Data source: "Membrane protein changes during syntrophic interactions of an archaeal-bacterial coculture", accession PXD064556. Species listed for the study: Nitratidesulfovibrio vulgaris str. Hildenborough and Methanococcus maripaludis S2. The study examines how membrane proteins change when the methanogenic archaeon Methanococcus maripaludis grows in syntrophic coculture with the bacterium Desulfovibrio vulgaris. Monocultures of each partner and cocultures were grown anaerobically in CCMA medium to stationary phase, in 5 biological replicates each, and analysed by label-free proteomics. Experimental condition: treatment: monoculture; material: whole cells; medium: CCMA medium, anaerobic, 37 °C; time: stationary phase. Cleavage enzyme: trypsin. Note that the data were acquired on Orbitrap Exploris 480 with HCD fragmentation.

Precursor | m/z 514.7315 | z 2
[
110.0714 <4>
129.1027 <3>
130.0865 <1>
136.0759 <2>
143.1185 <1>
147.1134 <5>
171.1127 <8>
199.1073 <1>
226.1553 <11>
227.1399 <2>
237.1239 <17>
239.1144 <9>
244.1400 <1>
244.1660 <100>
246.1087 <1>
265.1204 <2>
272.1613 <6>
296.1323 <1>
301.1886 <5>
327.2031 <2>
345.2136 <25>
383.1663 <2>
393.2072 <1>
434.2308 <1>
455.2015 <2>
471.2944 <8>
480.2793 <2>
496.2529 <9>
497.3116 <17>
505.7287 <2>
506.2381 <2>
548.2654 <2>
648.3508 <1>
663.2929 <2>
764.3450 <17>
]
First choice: TYTDNTGEK (firm, 99%)
Modified residues: none
Formula: C42H65N11O19
Calculated mass: 1027.4458 Da
Cleavages seen: 5 of 8
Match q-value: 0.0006
Precursor neutral mass: 1027.448 Da
Order taken from the database: T1-Y2, T6-E8
Interpreted peaks:
- 129.1027: y1-H2O
- 130.0865: y1-NH3
- 136.0759: immonium Y
- 147.1134: y1
- 237.1239: a2
- 265.1204: b2
- 434.2308: y4
- 455.2015: y8-H2O(2+)
- 505.7287: prec-H2O(2+)
- 548.2654: y5
- 663.2929: y6
- 764.3450: y7